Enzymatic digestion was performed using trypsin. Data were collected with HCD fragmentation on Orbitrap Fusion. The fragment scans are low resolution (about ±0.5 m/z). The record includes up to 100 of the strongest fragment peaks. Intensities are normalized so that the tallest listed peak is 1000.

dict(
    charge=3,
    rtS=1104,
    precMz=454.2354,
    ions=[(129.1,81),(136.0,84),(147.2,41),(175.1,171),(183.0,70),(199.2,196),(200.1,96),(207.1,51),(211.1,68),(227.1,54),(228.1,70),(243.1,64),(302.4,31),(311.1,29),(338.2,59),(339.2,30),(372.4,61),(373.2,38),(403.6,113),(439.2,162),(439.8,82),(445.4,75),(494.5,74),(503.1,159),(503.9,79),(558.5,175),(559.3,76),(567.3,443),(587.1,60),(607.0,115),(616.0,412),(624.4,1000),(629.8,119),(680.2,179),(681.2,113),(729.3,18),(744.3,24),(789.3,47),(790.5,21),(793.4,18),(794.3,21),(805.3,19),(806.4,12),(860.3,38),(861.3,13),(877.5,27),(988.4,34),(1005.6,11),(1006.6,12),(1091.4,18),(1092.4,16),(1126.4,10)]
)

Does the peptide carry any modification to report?
No, none.

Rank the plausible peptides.
1. INQQAMAWSRR 0.99

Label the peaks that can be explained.
  175.1 y1
  403.6 y6^2
  877.5 y7
  439.2 y7^2
  1005.6 y8
  503.1 y8^2
  567.3 y9^2
  624.4 y10^2
  228.1 b2
  789.3 y6-NH3
  988.4 y8-NH3
  558.5 y9-H2O^2
  211.1 b2-NH3
  790.5 y6-NH3 iso1

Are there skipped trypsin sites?
The chain stayed uncut after R10, which makes 1.